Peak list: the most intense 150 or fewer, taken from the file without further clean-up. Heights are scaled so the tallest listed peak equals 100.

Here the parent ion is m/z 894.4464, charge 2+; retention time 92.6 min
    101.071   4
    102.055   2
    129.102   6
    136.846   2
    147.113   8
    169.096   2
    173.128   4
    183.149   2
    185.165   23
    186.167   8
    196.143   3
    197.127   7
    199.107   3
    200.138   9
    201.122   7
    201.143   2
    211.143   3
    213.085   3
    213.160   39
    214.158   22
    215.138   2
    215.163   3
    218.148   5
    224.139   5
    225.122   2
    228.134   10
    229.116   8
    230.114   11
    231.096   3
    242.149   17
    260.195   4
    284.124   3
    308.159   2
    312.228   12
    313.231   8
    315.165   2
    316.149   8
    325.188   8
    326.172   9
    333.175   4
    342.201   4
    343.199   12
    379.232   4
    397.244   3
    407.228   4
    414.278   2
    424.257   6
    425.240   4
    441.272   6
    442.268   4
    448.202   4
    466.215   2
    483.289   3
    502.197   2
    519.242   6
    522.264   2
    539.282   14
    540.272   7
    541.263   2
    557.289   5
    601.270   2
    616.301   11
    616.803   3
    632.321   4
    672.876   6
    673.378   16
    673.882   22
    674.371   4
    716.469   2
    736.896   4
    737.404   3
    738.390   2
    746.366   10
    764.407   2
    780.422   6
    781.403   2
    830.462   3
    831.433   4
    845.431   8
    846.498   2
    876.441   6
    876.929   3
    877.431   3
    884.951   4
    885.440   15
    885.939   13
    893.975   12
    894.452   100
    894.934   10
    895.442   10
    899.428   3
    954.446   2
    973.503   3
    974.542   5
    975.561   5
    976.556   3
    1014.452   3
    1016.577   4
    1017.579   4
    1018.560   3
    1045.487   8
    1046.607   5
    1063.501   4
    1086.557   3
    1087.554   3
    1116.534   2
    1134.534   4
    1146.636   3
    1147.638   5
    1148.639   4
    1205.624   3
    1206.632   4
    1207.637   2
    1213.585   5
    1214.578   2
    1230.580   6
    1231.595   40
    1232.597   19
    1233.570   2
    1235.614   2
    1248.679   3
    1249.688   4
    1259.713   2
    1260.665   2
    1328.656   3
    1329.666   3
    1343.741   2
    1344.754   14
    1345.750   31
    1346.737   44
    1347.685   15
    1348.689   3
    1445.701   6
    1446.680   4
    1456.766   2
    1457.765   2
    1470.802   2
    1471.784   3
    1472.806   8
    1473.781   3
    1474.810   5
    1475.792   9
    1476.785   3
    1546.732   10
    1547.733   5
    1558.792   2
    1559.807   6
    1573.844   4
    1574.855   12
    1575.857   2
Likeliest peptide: QLTVDPAW[Dioxidation]VNLADDAK
Estimated probability: 90%
Not ruled out: none
Modified residues: dioxidation on W8 | Chemical formula: C78H122N20O28 | Precursor mass error: +2.5 ppm | Bonds covered: 14 of 15 | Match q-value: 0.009 | Order taken from the database: Q1-L2
Labelled peaks:
* 101.071 = a1
* 129.102 = y1-H2O
* 147.113 = y1
* 200.138 = y2-H2O
* 201.122 = y2-NH3
* 201.143 = y2-H2O isotope
* 214.158 = a2
* 215.163 = a2 isotope
* 218.148 = y2
* 224.139 = b2-H2O
* 225.122 = b2-NH3
* 242.149 = b2
* 284.124 = internal DPA
* 315.165 = y3-H2O
* 316.149 = y3-NH3
* 325.188 = b3-H2O
* 326.172 = b3-NH3
* 333.175 = y3
* 343.199 = b3
* 424.257 = b4-H2O
* 425.240 = b4-NH3
* 442.268 = b4
* 448.202 = y4
* 519.242 = y5
* 539.282 = b5-H2O
* 540.272 = b5-NH3
* 557.289 = b5
* 616.301 = y11++
* 616.803 = y11++ isotope
* 632.321 = y6
* 746.366 = y7
* 845.431 = y8
* 885.440 = prec-H2O++
* 885.939 = prec-H2O++ isotope
* 1045.487 = y9-H2O
* 1063.501 = y9
* 1116.534 = y10-H2O
* 1134.534 = y10
* 1213.585 = y11-H2O
* 1214.578 = y11-H2O isotope
* 1231.595 = y11
* 1232.597 = y11 isotope
* 1445.701 = y13
* 1546.732 = y14
* 1547.733 = y14 isotope

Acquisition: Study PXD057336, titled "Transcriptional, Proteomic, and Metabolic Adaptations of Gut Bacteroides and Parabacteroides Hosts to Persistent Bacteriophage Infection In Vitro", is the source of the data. Proteolysis was carried out with trypsin. The fragmentation method was HCD, and the measurements were made on Orbitrap Exploris 480.